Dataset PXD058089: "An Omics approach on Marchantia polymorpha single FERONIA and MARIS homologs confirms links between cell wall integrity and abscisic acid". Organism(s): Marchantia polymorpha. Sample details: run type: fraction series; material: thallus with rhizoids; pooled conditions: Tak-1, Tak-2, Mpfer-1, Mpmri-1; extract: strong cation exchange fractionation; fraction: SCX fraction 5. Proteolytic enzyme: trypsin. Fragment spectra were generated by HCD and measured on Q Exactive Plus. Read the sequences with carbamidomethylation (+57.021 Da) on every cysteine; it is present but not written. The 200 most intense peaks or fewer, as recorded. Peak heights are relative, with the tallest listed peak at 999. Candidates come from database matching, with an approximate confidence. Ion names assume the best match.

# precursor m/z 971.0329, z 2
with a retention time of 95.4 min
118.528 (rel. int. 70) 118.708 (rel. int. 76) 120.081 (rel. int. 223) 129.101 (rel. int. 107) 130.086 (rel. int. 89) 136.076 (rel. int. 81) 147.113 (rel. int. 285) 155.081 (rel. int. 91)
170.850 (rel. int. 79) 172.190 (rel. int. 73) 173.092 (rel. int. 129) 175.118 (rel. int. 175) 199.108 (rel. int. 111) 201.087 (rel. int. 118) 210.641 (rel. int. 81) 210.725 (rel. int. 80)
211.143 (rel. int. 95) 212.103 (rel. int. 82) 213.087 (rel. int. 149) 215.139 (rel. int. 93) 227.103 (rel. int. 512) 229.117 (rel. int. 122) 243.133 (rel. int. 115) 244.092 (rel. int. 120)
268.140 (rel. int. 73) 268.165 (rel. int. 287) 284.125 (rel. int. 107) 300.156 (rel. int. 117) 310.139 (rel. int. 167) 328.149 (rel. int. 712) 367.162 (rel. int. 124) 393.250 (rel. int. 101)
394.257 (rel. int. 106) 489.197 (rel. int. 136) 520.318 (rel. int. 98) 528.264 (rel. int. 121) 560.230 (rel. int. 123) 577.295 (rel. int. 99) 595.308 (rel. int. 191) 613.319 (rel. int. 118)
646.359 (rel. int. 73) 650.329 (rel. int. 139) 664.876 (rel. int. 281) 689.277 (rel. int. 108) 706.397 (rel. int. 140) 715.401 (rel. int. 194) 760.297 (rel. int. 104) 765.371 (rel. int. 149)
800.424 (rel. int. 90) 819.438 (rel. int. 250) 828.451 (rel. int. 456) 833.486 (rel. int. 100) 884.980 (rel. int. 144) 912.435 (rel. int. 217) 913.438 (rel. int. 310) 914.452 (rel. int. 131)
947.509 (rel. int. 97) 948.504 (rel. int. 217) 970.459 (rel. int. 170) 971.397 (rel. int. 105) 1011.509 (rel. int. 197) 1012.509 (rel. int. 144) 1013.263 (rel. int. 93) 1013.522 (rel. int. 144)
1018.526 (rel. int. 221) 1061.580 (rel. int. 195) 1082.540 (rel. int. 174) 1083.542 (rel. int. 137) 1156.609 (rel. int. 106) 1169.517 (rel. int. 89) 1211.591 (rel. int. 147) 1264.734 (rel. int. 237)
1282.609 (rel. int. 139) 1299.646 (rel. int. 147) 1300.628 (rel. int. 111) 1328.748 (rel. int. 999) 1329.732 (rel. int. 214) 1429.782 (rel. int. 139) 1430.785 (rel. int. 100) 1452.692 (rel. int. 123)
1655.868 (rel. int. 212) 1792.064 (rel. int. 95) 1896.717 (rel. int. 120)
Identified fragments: 1328.748 is y(12) | 328.149 is int PET | 828.451 is y(15)(2+) | 268.165 is b(3)-H2O | 147.113 is y(1) | 664.876 is y(12)(2+) | 819.438 is y(15)-H2O(2+) | 948.504 is y(8) | 1655.868 is y(15) | 1061.580 is y(9) | 715.401 is y(13)(2+) | 595.308 is b(6)-H2O | 310.139 is int PET-H2O | 884.980 is y(16)(2+) | 706.397 is y(13)-H2O(2+) | 1429.782 is y(13) | 173.092 is b(2) | 613.319 is b(6) | 300.156 is int DLA | 129.101 is y(1)-H2O | 1430.785 is y(13) iso1 | 833.486 is y(7) | 520.318 is y(4) | 155.081 is b(2)-H2O | 130.086 is y(1)-NH3
Best hit: ATLPETPGLLDLAEIM[Oxidation]IK 99%
Chemical formula: C87H149N19O28S | Theoretical neutral mass: 1940.0540 Da | Cleavages seen: 9 of 17 | Order not fixed by the main ion series: A1-T2, P4-E5, P7-L9, L12-E14, I15-I17